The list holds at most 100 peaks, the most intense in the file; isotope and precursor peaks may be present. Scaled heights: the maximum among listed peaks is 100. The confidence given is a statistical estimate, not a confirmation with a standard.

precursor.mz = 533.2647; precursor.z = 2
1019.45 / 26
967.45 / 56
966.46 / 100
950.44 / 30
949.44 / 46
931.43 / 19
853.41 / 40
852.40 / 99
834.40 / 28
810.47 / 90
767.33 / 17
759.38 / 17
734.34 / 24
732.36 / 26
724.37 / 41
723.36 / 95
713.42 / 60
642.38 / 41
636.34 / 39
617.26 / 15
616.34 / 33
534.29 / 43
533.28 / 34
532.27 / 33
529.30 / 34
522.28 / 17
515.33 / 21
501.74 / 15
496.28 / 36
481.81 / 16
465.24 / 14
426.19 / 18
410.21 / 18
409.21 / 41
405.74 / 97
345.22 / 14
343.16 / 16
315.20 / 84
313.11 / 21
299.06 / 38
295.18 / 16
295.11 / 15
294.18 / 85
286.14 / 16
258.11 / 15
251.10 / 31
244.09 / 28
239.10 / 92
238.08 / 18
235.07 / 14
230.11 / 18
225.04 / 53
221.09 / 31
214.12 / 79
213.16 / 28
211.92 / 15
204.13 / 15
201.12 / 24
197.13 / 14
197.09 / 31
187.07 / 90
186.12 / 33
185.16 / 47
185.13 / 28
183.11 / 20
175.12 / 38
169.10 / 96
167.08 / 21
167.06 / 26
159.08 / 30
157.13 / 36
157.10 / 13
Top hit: VNESNLDFK, probability 0.99
Modified residues: none
Calculated monoisotopic mass: 1064.5138 Da
Mass error: +0.9 ppm
Cleavages seen: 7 of 8
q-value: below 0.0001
Organism: Aquifex aeolicus
Measured neutral mass: 1064.515 Da
Residues the ladder does not order: F8-K9
Ion assignments: 294.18 y2, 409.21 y3, 522.28 y4, 636.34 y5, 723.36 y6, 852.40 y7, 966.46 y8, 214.12 b2, 343.16 b3, 834.40 y7-H2O, 949.44 y8-NH3, 197.09 b2-NH3, 186.12 a2, 410.21 y3 13C, 724.37 y6 13C, 853.41 y7 13C, 950.44 y8-NH3 13C, 967.45 y8 13C

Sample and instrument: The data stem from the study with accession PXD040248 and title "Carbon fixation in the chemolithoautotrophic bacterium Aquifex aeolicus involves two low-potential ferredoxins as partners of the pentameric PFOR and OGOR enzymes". Biological source: Aquifex aeolicus. Sample conditions: strain: VF5; material: cells; medium: SME mineral medium with thiosulfate under H2/CO2; time: late exponential phase; extract: total protein extract (5% SDS), S-Trap digestion. Protease: trypsin. Instrument: Q Exactive, HCD.